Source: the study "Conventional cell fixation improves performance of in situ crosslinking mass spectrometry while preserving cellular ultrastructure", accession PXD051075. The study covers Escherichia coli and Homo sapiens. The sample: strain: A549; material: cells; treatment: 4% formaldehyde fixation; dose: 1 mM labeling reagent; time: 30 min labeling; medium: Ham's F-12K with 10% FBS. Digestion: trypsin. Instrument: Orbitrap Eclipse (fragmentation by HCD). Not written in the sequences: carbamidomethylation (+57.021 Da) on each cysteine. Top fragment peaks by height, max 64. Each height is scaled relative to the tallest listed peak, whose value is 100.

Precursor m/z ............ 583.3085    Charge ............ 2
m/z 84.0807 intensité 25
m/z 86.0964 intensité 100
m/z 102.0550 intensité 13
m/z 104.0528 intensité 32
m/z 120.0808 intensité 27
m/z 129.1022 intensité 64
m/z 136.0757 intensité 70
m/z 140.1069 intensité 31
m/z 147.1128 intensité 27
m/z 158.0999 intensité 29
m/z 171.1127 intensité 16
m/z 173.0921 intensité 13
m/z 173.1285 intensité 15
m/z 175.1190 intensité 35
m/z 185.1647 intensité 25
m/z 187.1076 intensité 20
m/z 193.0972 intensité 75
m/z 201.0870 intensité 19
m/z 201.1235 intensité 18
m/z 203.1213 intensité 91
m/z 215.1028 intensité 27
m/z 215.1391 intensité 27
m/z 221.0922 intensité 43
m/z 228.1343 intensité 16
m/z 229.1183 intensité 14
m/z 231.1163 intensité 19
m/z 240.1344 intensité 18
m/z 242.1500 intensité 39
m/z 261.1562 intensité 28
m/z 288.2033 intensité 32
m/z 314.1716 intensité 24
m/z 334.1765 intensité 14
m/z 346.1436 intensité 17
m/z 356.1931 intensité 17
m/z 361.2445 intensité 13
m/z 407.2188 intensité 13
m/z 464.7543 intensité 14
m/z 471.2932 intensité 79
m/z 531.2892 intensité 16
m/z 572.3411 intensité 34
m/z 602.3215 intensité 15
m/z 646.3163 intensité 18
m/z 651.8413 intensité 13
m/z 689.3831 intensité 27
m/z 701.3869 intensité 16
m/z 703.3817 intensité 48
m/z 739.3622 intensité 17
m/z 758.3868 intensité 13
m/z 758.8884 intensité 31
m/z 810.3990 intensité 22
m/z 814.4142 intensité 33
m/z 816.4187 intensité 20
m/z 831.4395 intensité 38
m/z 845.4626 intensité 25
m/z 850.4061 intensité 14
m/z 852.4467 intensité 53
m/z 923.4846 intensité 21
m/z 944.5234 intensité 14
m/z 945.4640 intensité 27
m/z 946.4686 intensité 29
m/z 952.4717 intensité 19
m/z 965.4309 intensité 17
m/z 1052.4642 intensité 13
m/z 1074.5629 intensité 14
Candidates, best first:
- GYIQMTPLNK as its M+1 isotope, fairly confident
Molecular formula: C52H85N13O15S
Explained intensity: 41%
Observed mass: 1164.602 Da (M+1 peak)
Order taken from the database: G1-Y2, P7-L8
Peak labels:
L/I immonium 86.0964
y4 471.2932
a2 193.0972
Y immonium 136.0757
y1-H2O 129.1022
y6 703.3817
b2 221.0922
y7 831.4395
y5 572.3411
y7-NH3 814.4142
M immonium 104.0528
y2 261.1562
y1 147.1128
K-NH3 immonium 84.0807
b3 334.1765
y8 944.5234
y7-H2O 2+ 407.2188
Probably co-isolated: EAIYNDVLTK (2+, m/z 583.31): b2 201.0870, b3 314.1716, y3 361.2445, y6 689.3831, y7 852.4467